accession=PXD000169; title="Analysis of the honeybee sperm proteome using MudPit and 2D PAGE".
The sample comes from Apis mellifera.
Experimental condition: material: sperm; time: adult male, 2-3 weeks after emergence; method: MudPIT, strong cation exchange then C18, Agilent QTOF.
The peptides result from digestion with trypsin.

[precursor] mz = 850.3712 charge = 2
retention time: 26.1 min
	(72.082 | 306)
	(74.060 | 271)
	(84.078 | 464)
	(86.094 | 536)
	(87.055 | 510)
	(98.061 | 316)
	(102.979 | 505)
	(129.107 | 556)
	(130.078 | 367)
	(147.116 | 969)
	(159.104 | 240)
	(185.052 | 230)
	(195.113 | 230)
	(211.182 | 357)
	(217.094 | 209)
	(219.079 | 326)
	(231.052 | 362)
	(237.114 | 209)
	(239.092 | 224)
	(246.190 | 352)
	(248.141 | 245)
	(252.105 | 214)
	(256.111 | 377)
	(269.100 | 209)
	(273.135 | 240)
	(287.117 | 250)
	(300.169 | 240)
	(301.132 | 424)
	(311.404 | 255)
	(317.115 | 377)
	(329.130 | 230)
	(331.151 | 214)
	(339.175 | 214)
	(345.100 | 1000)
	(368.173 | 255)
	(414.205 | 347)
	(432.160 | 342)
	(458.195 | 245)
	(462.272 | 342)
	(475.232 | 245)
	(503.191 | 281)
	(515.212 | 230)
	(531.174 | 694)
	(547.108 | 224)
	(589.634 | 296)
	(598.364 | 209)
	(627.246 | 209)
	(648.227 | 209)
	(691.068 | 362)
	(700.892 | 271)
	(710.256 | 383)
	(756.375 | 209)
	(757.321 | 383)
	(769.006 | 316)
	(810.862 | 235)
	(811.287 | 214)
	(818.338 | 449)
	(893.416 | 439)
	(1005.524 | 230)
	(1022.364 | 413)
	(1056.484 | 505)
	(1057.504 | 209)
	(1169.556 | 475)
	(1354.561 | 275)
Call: DDNWLYHMYDTVK (99%)
Formula: C77H106N18O24S
Mass error: -4.1 ppm
Share of listed intensity explained: 38%
Bonds covered: 8 of 12
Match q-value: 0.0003
Protein: Succinate dehydrogenase [ubiquinone] flavoprotein subunit, mitochondrial (408734, A0A7M7M0E1)
Position in protein: 115-127
Observed mass: 1698.728 Da
Stretches of unproven order: D1-N3, M8-Y9, D10-T11
Fragment matches: 345.100 b3, 147.116 y1, 531.174 b4, 86.094 imm(L/I), 87.055 imm(N), 1056.484 y8, 1169.556 y9, 84.078 imm(K-NH3), 893.416 y7, 317.115 a3, 246.190 y2, 462.272 y4, 72.082 imm(V), 503.191 a4, 74.060 imm(T), 627.246 b5-NH3, 756.375 y6, 1057.504 y8 13C